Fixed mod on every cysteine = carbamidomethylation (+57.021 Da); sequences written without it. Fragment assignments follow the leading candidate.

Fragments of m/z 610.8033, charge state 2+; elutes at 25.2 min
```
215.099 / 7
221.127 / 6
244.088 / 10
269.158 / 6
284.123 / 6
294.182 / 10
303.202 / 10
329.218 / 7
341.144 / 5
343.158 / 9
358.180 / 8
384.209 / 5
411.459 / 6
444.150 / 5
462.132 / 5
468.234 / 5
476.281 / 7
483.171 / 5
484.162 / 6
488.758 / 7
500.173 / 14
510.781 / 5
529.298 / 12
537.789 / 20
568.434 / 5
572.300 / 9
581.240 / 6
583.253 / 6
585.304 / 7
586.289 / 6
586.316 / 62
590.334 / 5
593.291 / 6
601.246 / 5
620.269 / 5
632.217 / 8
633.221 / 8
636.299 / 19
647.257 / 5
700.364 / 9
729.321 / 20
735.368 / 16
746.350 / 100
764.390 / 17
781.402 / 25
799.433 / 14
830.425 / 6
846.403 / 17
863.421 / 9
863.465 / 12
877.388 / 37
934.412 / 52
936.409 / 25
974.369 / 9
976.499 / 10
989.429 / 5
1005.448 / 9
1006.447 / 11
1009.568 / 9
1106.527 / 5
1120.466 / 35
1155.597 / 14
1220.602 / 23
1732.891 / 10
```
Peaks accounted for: 636.299 [y5]; 735.368 [y6]; 863.421 [y7]; 488.758 [y8(2+)]; 358.180 [b3]; 585.304 [b5]; 329.218 [y3-CH4SO]; 572.300 [y5-CH4SO]; 799.433 [y7-CH4SO]; 846.403 [y7-NH3]; 1009.568 [y9-CH4SO]; 294.182 [b3-CH4SO]; 764.390 [b7-CH4SO]; 1220.602 [precursor]
Possible identities:
1) M(+15.99)PLQVNEVM(+15.99)K, probability 90%
Modified residues: oxidation on M1 and oxidation on M9
Calculated monoisotopic mass: 1219.5941 Da
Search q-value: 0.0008
Probably co-isolated: VDAGMCGPEGVK (2+, m/z 610.28): 303.202 [y3]; 343.158 [b4]; 529.298 [y5]; 586.316 [y6]; 746.350 [y7]; 877.388 [y8]; 934.412 [y9]; 974.369 [b10]; 1005.448 [y10]; 1120.466 [y11]

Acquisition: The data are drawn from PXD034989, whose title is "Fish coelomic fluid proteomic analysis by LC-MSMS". The digesting enzyme was trypsin. MS/MS acquired on timsTOF Pro.